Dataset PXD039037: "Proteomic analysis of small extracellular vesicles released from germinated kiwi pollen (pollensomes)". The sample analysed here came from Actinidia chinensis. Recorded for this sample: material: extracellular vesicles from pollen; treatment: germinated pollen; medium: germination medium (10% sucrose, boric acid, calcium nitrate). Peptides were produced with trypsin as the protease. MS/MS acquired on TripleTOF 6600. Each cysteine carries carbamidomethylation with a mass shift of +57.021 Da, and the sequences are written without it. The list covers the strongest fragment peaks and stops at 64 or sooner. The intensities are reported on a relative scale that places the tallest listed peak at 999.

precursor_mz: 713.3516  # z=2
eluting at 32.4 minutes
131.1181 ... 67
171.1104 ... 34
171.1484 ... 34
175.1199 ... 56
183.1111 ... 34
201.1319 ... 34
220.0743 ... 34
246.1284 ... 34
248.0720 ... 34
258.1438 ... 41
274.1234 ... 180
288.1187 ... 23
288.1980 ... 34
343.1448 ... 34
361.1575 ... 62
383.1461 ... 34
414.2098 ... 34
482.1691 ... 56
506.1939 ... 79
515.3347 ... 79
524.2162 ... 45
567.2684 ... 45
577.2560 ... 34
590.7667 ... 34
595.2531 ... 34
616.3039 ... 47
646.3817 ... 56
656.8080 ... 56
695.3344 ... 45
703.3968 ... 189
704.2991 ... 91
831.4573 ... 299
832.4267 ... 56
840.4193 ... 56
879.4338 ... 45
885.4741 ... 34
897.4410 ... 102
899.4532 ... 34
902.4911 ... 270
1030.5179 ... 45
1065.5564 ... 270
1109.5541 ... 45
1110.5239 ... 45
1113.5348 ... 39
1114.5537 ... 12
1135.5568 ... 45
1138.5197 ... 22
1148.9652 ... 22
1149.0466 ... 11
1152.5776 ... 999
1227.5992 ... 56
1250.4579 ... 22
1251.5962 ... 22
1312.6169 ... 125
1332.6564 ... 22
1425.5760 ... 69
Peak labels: 175.1199 is y1 +R, 288.1980 is y2 +L, 515.3347 is y4 +NL, 646.3817 is y5 +M, 703.3968 is y6 +G, 831.4573 is y7 +Q, 902.4911 is y8 +A, 1065.5564 is y9 +Y, 1152.5776 is y10 +S, 1312.6169 is y11 +C, 656.8080 is y11^2+, 274.1234 is b2 +IC, 361.1575 is b3 +S, 524.2162 is b4 +Y, 595.2531 is b5 +A, 1138.5197 is b10, 1251.5962 is b11 +L, 885.4741 is y8-NH3, 1135.5568 is y10-NH3, 343.1448 is b3-H2O, 577.2560 is b5-H2O, 246.1284 is a2, 220.0743 is int(CS-CO), 248.0720 is int(CS), 482.1691 is int(CSYA)
Peptide matches:
* ICSYAQGMNLLR (confidence 0.65)
* ICSYAQGMNLIR (confidence 0.30)
I/L variants: identical fragment masses.
Neutral mass: 1424.689 Da